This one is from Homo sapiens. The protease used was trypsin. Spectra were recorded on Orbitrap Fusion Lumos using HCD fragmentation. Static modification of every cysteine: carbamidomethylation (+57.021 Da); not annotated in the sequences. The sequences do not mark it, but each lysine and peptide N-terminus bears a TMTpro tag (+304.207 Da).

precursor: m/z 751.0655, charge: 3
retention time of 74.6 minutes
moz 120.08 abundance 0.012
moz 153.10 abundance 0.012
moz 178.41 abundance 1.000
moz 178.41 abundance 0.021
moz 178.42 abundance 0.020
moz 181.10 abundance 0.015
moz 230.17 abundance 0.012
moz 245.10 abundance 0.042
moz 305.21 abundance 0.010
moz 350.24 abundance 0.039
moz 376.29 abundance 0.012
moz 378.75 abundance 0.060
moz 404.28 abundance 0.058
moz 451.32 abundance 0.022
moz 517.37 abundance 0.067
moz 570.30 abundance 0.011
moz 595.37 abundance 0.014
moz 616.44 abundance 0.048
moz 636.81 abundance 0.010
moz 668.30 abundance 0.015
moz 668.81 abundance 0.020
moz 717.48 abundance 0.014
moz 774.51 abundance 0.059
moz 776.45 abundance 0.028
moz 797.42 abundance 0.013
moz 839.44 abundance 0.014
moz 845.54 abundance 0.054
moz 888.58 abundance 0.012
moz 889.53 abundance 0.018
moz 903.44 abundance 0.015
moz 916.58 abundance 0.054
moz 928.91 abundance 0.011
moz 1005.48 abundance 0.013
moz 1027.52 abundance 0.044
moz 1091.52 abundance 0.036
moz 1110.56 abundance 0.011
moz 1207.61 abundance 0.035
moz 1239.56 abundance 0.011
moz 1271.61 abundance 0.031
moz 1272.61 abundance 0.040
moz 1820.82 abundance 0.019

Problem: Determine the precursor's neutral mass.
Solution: 2250.175 Da. Working: subtract the proton mass 1.00728 from the m/z, then multiply by 3.

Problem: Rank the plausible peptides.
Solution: VIVTGAAPM[Oxidation]STSVM[Oxidation]TFFR
Confidence: 99%
Other candidates: -

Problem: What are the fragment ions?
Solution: 120.08 (imm F), 305.21 (intact tag), 376.29 (a1), 404.28 (b1), 517.37 (b2), 570.30 (y4), 616.44 (b3), 668.30 (y11²⁺), 668.81 (y11²⁺ iso1), 717.48 (b4), 774.51 (b5), 839.44 (y7-CH4SO), 845.54 (b6), 888.58 (a7), 903.44 (y7), 916.58 (b7), 1027.52 (y9-CH4SO), 1091.52 (y9), 1271.61 (y11-CH4SO), 1272.61 (y11-CH4SO iso1)

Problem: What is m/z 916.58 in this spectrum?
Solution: The peak at m/z 916.58 is the ion b7, which here means the first 7 residues (VIVTGAA), charge 1+.